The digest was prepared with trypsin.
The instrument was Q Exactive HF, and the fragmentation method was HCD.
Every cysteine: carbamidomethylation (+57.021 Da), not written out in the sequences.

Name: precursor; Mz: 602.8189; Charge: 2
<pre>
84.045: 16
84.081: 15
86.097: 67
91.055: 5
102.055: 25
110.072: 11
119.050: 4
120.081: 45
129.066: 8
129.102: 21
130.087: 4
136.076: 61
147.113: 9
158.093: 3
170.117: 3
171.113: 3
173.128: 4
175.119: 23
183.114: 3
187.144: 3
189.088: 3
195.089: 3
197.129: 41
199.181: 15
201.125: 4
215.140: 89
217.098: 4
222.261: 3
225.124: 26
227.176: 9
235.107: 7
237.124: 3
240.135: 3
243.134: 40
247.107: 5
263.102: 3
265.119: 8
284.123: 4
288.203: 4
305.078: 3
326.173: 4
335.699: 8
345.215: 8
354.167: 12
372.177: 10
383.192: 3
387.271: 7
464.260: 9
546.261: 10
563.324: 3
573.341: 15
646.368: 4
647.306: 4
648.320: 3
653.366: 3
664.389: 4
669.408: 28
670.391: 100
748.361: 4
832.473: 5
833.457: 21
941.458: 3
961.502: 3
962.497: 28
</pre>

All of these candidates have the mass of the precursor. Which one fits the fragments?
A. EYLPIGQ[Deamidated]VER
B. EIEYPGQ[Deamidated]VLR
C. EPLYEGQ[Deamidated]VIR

Answer: B, EIEYPGQ[Deamidated]VLR. Per candidate, the matched b and y ions number 1 for A, 10 for B and 4 for C.

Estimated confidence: probable
Annotation:
* 670.391 = y6
* 215.140 = a2
* 86.097 = imm(L/I)
* 136.076 = imm(Y)
* 243.134 = b2
* 962.497 = y8
* 225.124 = b2-H2O
* 102.055 = a1
* 175.119 = y1
* 833.457 = y7
* 84.045 = imm(E-H2O)
* 573.341 = y5
* 354.167 = b3-H2O
* 372.177 = b3
* 335.699 = y6(2+)
* 387.271 = y3
* 284.123 = int PGQ[Deamidated]
* 288.203 = y2
* 158.093 = y1-NH3
* 383.192 = int PGQ[Deamidated]V
* 653.366 = y6-NH3